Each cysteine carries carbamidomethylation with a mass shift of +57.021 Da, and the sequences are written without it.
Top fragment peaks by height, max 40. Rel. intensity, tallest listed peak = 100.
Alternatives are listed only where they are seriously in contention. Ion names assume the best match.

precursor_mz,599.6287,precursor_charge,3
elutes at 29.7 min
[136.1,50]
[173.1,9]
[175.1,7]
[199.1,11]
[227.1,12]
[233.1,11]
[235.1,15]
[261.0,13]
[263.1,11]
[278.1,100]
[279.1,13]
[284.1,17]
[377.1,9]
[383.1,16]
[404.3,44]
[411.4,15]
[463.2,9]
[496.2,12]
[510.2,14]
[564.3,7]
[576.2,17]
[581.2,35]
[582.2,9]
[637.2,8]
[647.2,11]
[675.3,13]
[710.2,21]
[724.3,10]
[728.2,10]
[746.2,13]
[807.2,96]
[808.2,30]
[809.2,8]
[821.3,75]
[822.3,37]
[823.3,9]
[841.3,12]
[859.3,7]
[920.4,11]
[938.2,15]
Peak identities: 175.1 y_1, 227.1 y_3²⁺, 510.2 y_4, 581.2 y_5, 710.2 y_6, 807.2 y_7, 404.3 y_7²⁺, 938.2 y_8, 576.2 y_10²⁺, 263.1 b_2, 647.2 b_6, 746.2 b_7, 859.3 b_8, 496.2 b_9²⁺, 564.3 y_5-NH3, 728.2 b_7-H2O, 841.3 b_8-H2O, 136.1 immonium Y, 582.2 y_5+i, 808.2 y_7+i
Interpretation: VYTPGEVLMPEAGFMR, probability 0.99
Mods: none; Formula: C81H125N19O23S2; Explained intensity: 51%; Bonds covered: 10 of 15; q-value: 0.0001; Observed mass: 1795.864 Da; Order taken from the database: V1-Y2, T3-E6, F14-M15

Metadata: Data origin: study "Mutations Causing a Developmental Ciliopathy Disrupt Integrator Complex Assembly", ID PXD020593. Organisms in this study: Drosophila melanogaster and Homo sapiens. Conditions of this sample: strain: S2. Digestion protease: trypsin. Acquisition instrument: Orbitrap Fusion. Fragment masses are of low resolution, good to about 0.5 m/z.